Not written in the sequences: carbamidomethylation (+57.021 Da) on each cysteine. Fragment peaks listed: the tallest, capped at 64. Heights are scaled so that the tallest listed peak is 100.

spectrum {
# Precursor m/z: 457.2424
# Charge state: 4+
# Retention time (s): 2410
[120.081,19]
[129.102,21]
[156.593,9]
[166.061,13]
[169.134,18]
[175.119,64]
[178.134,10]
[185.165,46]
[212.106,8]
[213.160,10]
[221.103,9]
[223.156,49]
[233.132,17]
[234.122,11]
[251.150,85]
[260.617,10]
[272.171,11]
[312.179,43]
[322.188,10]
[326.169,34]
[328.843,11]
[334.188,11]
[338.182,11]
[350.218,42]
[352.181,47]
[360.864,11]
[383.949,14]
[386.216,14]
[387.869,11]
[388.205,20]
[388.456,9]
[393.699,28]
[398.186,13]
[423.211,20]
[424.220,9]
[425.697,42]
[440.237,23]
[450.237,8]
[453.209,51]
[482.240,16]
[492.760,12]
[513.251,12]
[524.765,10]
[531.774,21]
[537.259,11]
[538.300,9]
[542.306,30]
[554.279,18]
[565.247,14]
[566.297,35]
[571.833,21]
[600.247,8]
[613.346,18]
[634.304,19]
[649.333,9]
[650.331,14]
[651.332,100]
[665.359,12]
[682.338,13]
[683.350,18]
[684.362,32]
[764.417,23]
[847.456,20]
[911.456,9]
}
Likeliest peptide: VLHISDLHM[+15.9949]LPNQHR
ID confidence: secure, 99%
Other contenders: none in contention
Modified residues: oxidation on M9; Formula: C79H128N26O22S; Calculated monoisotopic mass: 1824.9417 Da; Precursor error: -0.7 ppm; Bonds covered: 12 of 14; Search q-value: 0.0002; From protein: Metallophosphoesterase (A4S10_03849, A0A045H961); Residues: 53-67; Species: Mycobacterium tuberculosis; Residues whose order the peaks leave open: V1-L2, S5-D6
Fragment assignments:
* 651.33 = y5
* 251.15 = LH internal
* 175.12 = y1
* 453.21 = HISD internal
* 223.16 = LH-CO internal
* 185.17 = a2
* 312.18 = y2
* 350.22 = b3
* 326.17 = y5^2
* 440.24 = y3
* 764.42 = y6
* 531.77 = b9^2
* 847.46 = y7-CH4SO
* 423.21 = y3-NH3
* 634.30 = y5-NH3
* 554.28 = y4
* 650.33 = y11-CH4SO^2
* 682.34 = y11^2
* 398.19 = LHM[+15.9949] internal
* 492.76 = y8-CH4SO^2
* 665.36 = b6
* 537.26 = y4-NH3
* 338.18 = HIS internal
* 387.87 = y9^3
* 524.77 = y8^2
* 213.16 = b2
* 424.22 = y3-NH3+i
* 156.59 = y2^2
* 911.46 = y7
* 212.11 = y3-NH3^2

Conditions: The sample analysed here came from Mycobacterium tuberculosis TBR27. Sample conditions: material: inner membrane domain fraction; medium: Middlebrook 7H9 with OADC. The protease used was trypsin. Tandem mass spectra were obtained on Q Exactive.